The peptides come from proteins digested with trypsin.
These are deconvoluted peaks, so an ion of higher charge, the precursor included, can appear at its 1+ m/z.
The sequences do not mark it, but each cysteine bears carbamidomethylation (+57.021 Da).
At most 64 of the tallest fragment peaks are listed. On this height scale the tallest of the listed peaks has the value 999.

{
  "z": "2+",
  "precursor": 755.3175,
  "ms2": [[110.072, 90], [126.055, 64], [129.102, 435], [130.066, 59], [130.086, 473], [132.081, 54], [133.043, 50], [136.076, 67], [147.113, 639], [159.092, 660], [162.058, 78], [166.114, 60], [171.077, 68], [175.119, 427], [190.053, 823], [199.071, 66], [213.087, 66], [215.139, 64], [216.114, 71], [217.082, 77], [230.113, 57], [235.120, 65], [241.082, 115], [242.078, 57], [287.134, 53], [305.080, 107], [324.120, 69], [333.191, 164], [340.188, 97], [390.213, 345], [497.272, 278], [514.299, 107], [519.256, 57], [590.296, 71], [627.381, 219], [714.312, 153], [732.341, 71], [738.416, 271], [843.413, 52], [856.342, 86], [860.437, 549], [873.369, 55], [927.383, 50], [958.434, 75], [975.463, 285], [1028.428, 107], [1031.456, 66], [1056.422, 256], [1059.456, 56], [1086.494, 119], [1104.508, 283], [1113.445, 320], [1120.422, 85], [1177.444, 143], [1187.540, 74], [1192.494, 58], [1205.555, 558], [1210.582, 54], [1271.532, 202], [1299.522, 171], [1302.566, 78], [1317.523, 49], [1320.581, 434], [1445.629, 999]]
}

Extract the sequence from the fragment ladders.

Charge 2+ and m/z 755.3175 put the neutral mass of the precursor at 1508.620 Da.

y ladder from the C-terminus, baseline water + proton = 19.018:
y1 147.113: +128.095 = K
y2 333.191: +186.078 = W
y3 390.213: +57.022 = G
y4 519.256: +129.043 = E
y5 590.296: +71.040 = A
y7 860.437: +270.141 = possibly N + R (order not shown)
y8 975.463: +115.026 = D
y9 1104.508: +129.045 = E
y10 1205.555: +101.047 = T
y11 1320.581: +115.026 = D
The whole peptide (MH+) lies 189.05 above the last y ion, matching M(+15.99) with the terminal +42.01

b series (read from the N-terminus; start 1.007, a proton):
b1 190.053: +189.046 = M(+15.99) with the terminal +42.01
b2 305.080: +115.027 = D
b? 1120.422: +815.342 = residues left unassigned
b? 1177.444: +57.022 = G
Interval from the last b ion to the full peptide (MH+ less H2O): 314.17 = possibly K + W (order not shown)

From these steps alone: (+42.01)-M(+15.99)DTED[gap 270.141]AEGWK.

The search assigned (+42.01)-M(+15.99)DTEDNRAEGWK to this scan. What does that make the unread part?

NR weighs 270.144, for the gap of 270.141.
Total: 1508.620 Da calculated, 1508.620 Da from the precursor.

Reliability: 0.99
Interpreted peaks:
b1 190.053
imm W 159.092
y1 147.113
y10 1205.555
y7 860.437
y1-NH3 130.086
y1-H2O 129.102
y11 1320.581
y3 390.213
b10-CH4SO 1113.445
y8 975.463
y9 1104.508
b9-CH4SO 1056.422
b11-CH4SO 1299.522
y2 333.191
b10 1177.444
y9-H2O 1086.494
b2-CH4SO 241.082
b2 305.080
b7-CH4SO 856.342
b9 1120.422
a1 162.058
y11-H2O 1302.566
internal DT 217.082
y8-NH3 958.434
y10-H2O 1187.540
y5 590.296
internal DT-H2O 199.071
y4 519.256
y7-NH3 843.413
b8-CH4SO 927.383